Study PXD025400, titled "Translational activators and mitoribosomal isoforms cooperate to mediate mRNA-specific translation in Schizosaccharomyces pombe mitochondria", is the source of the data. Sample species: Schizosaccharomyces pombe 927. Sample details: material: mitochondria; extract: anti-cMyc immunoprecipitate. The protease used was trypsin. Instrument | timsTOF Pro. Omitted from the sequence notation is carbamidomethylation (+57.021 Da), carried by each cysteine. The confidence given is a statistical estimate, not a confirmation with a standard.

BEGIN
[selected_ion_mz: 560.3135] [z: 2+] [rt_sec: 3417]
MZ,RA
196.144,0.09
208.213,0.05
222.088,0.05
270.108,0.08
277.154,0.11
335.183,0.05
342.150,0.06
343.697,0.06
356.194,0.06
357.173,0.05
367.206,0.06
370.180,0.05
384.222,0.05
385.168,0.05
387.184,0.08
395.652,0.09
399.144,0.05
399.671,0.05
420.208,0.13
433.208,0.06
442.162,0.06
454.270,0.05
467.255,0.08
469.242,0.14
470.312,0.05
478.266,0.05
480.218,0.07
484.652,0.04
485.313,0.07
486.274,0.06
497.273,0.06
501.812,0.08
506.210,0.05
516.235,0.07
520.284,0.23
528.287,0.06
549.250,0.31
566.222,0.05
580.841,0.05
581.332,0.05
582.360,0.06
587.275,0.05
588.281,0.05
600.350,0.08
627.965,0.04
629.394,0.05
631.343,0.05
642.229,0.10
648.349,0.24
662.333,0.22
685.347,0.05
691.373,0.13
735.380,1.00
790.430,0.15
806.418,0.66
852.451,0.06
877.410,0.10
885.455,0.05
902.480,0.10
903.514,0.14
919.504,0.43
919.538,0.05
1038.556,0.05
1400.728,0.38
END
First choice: TVLASQITMR
Match confidence: 99%
Mods: none; Molecular formula: C47H86N14O15S; Monoisotopic mass: 1118.6118 Da; Mass error: +0.6 ppm; Share of listed intensity explained: 34%; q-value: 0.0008; Species: Schizosaccharomyces pombe; Precursor neutral mass: 1118.612 Da; Order taken from the database: T1-V2, Q6-R10
Matched peaks: 454.270 (b5-H2O), 648.349 (y5), 735.380 (y6), 806.418 (y7), 902.480 (y8-NH3), 919.504 (y8)